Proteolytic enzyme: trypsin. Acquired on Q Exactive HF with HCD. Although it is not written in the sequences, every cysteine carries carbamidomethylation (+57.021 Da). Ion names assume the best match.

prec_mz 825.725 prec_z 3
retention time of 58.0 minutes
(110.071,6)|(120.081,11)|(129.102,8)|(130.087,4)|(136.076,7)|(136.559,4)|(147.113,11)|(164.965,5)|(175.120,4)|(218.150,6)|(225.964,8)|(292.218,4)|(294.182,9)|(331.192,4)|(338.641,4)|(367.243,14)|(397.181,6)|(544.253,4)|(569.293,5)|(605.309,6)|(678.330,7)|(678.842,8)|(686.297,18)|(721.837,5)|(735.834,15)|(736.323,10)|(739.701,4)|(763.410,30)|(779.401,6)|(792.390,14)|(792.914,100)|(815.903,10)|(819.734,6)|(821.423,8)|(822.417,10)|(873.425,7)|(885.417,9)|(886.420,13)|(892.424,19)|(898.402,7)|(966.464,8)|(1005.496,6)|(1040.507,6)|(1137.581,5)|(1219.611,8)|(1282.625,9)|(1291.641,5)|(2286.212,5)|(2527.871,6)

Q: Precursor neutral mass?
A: 2474.153 Da, obtained as 3 × (m/z − 1.00728).

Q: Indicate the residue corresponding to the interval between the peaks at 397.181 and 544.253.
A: The gap comes to 147.072. The residue that fits is phenylalanine (F), residue mass 147.068.

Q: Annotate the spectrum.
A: 147.113 y1; 218.150 y2; 892.424 y8; 1005.496 y9; 1219.611 y11; 678.842 y12++; 873.425 y16++; 966.464 y17++; 397.181 b4; 544.253 b5; 686.297 b12++; 735.834 b13++; 898.402 b16++; 129.102 y1-H2O; 130.087 y1-NH3; 819.734 parent-H2O+++; 110.071 Imm-H; 120.081 Imm-F

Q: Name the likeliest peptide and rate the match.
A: TGTHFWGFQGHDVIPDMVTMAK (prob. 99%)

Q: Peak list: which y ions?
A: y1, y2, y8, y9, y11, y12, y16 and y17.

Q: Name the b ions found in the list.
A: b4, b5, b12, b13 and b16.

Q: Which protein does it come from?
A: Alanine--glyoxylate aminotransferase 2, mitochondrial (F2P81_016129, A0A6A4SKN4), residues 331 to 352; it is shared, with other genes numbering 2.

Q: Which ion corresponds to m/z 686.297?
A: The ion b12++ accounts for m/z 686.297: the first 12 residues (TGTHFWGFQGHD), charge 2+.